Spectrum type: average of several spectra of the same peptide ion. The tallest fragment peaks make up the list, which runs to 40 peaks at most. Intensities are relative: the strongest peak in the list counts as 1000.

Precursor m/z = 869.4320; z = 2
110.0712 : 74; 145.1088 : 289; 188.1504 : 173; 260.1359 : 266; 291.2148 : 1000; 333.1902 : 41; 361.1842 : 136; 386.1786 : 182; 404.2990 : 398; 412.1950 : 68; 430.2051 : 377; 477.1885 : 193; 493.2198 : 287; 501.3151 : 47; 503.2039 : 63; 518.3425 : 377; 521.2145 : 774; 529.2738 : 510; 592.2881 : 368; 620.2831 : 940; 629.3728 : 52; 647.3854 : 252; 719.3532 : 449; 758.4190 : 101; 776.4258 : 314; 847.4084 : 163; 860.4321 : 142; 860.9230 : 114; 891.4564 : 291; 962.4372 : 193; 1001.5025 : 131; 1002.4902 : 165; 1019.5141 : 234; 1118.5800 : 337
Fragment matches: 291.2148 [y1 +K(+144.10)] | 404.2990 [y2 +I] | 518.3425 [y3 +N] | 647.3854 [y4 +E] | 776.4258 [y5 +E] | 891.4564 [y6 +D] | 1019.5141 [y7 +Q] | 1118.5800 [y8 +V] | 260.1359 [b1 +(+144.10)-D] | 361.1842 [b2 +T] | 521.2145 [b3 +C(+57.02)] | 620.2831 [b4 +V] | 719.3532 [b5 +V] | 847.4084 [b6 +Q] | 962.4372 [b7 +D] | 501.3151 [y3-17] | 629.3728 [y4-18] | 758.4190 [y5-18] | 1001.5025 [y7-18] | 1002.4902 [y7-17] | 503.2039 [b3-18] | 333.1902 [a2] | 493.2198 [a3] | 592.2881 [a4] | 860.4321 [parent-18(2+)] | 860.9230 [parent-17(2+)] | 145.1088 [whole tag]
Hits: {"(+144.10)-DTC(+57.02)VVQDEENIK(+144.10)": 0.99}
Calculated monoisotopic mass: 1736.8494 Da | Bond coverage: 11 of 11 | Order not shown by the fragments: none

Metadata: Sample species: Plasmodium falciparum. Method used for fragmentation: HCD.